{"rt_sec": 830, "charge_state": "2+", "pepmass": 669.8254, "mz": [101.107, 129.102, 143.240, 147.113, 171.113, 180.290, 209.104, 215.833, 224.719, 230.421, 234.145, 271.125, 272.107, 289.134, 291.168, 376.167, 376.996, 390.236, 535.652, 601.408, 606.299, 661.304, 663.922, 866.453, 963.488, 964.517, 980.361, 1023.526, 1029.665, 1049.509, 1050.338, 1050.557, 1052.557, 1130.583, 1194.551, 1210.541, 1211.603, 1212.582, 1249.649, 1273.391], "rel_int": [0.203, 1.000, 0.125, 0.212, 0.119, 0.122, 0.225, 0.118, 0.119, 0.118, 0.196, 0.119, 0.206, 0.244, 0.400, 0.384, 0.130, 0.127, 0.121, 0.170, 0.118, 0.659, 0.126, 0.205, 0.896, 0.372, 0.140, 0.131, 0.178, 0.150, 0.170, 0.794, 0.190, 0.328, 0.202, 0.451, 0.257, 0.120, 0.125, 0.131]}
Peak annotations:
y1: 147.113
y2: 234.145
y3: 291.168
y4: 390.236
y8: 866.453
y9: 963.488
y11: 1210.541
b2: 289.134
b3: 376.167
y1-H2O: 129.102
b2-H2O: 271.125
b2-NH3: 272.107
a1: 101.107
precursor-NH3^2+: 661.304
Interpretation: KC(cam)SPGYQQVGSK (confident)
Modifications: carbamidomethylation on C2
Error: -2.6 ppm
Source protein: Protein disulfide isomerase CRELD1 (CRELD1, Q96HD1)
Position in protein: 291-302
Residues whose order the peaks leave open: G5-Q8

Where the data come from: The origin of the sample is Homo sapiens. The sample was digested using trypsin. Fragmentation method: HCD.